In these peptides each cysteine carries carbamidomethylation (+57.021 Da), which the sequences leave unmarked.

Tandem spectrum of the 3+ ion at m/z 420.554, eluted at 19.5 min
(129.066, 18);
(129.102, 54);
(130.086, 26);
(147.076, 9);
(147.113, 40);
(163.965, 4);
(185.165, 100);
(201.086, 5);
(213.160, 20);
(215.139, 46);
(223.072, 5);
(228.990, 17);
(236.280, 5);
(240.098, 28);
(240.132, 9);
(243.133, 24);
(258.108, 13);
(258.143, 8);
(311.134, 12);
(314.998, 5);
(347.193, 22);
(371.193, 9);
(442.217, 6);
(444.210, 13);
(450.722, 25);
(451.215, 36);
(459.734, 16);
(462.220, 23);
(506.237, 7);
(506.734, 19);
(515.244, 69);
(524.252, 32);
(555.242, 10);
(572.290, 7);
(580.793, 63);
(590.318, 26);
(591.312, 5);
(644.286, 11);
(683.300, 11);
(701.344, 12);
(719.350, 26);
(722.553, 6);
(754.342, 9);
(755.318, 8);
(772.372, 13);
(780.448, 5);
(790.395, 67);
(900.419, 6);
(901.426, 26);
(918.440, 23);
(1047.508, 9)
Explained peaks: 147.113 (y1 +K) | 347.193 (y3 +AE) | 462.220 (y4 +D) | 590.318 (y5 +K) | 719.350 (y6 +E) | 790.395 (y7 +A) | 459.734 (y8^2 +Q) | 1047.508 (y9 +E) | 524.252 (y9^2) | 580.793 (y10^2 +L) | 213.160 (b2 +VL) | 129.102 (y1-H2O) | 130.086 (y1-NH3) | 258.143 (y2-H2O) | 444.210 (y4-H2O) | 701.344 (y6-H2O) | 901.426 (y8-NH3) | 450.722 (y8-H2O^2) | 451.215 (y8-NH3^2) | 515.244 (y9-H2O^2) | 185.165 (a2) | 201.086 (internal-AE) | 215.139 (internal-LE-CO) | 240.098 (internal-EQ-H2O) | 243.133 (internal-LE) | 258.108 (internal-EQ) | 371.193 (internal-LEQ)
Match: VLEQAEKDAEK
Probability correct: 0.99
Chemical formula: C53H90N14O21
Explained intensity: 78%
Residues whose order the peaks leave open: A9-E10

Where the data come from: Experimental condition: organism: Metallosphaera javensis; material: whole cells; treatment: none (host monoculture). Proteins were subjected to digestion with trypsin. Fragmentation: HCD; instrument: Orbitrap Exploris 480.